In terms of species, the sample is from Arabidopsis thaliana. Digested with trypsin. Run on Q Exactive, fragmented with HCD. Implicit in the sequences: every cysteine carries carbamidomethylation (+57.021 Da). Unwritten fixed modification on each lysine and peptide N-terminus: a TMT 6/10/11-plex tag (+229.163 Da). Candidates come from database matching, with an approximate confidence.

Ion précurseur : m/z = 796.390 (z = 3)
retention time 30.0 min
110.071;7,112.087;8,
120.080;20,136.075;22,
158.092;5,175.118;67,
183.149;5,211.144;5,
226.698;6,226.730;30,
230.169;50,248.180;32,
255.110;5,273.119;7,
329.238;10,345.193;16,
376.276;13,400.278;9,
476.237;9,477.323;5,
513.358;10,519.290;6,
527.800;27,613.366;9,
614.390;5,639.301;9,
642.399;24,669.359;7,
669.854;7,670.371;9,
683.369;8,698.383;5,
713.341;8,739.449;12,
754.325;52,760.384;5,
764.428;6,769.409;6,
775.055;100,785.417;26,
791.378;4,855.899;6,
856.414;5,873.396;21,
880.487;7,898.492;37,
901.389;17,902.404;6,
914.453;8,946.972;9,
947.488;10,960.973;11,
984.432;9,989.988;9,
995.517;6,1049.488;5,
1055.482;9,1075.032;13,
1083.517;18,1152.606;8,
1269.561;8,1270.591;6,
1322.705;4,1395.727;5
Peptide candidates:
* DMYDFM(ox)AVDRPSTPLIDR (confidence 99%)
Calculated mass: 2386.1500 Da; Intensity explained: 59%; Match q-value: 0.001; Measured neutral mass: 2386.148 Da
Fragment ions: 775.055 parent-CH4SO 3+, 175.118 y1, 754.325 b4, 230.169 cleaved tag, 898.492 y8, 527.800 y9 2+, 136.075 immonium Y, 873.396 a5, 120.080 immonium F, 901.389 b5, 345.193 b1, 613.366 y5, 476.237 b2, 984.432 b6-CH4SO, 670.371 y12 2+, 639.301 b3, 1152.606 y10-NH3, 112.087 immonium R-NH3, 1269.561 b9-CH4SO, 273.119 y2-NH3, 880.487 y8-H2O, 902.404 b5 M+1, 519.290 y9-NH3 2+, 158.092 y1-NH3, 1049.488 b16 2+, 1322.705 y12-NH3